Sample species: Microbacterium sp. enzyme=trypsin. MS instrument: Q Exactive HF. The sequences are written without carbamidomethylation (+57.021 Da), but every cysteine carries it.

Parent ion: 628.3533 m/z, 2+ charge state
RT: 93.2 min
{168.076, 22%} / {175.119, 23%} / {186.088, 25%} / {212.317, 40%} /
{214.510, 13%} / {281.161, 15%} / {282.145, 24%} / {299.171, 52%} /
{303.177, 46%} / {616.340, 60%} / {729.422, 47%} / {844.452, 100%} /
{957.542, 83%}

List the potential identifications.
QGIIDIALEGAR (99%)

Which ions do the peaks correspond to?
844.452 y8, 957.542 y9, 616.340 y6, 299.171 b3, 729.422 y7, 303.177 y3, 186.088 b2, 282.145 b3-NH3, 175.119 y1, 168.076 b2-H2O, 281.161 b3-H2O

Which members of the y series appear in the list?
y1, y3, y6, y7, y8 and y9.

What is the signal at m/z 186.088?
At m/z 186.088 the ion is b2, which denotes the first 2 residues (QG), charge 1+.

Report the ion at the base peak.
It is y8 at m/z 844.452: the last 8 residues (DIALEGAR), charge 1+.